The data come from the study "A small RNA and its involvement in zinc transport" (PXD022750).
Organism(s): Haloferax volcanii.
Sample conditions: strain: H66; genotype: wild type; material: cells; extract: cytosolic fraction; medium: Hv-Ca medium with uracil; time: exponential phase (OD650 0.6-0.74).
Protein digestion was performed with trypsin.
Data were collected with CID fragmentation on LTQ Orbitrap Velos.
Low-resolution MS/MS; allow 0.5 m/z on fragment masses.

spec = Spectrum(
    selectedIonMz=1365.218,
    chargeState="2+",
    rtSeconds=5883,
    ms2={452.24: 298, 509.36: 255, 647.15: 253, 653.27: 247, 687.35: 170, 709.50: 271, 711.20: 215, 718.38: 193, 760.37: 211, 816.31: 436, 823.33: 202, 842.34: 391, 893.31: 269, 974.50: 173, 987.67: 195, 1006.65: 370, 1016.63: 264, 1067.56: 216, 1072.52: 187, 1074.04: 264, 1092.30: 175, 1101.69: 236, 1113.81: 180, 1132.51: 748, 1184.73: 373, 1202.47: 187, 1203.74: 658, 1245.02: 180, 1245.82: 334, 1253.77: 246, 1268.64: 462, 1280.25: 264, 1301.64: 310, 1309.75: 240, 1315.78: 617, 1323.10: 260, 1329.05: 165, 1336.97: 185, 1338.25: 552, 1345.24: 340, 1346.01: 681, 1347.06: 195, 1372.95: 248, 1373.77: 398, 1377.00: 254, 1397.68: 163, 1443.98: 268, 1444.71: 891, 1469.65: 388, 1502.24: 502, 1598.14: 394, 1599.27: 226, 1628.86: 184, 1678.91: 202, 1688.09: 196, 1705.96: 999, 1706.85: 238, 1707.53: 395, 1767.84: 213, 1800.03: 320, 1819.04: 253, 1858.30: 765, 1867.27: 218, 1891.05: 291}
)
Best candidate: DLILAN[Deamidated]AGAAIYVAGLADSLEGGVEVAR (prob. 40%)
Precursor neutral mass: 2728.421 Da
Fragment assignments: y7+ = 687.35; y8+ = 816.31; b9-NH3+ = 823.33; b11-H2O+ = 1006.65; y10+ = 1016.63; y12+ = 1202.47; b13-H2O+ = 1268.64; y13+ = 1315.78; y14+ = 1372.95; b15-NH3+ = 1397.68; y15+ = 1443.98; y17+ = 1705.96; y17+ isotope = 1706.85; y18+ = 1819.04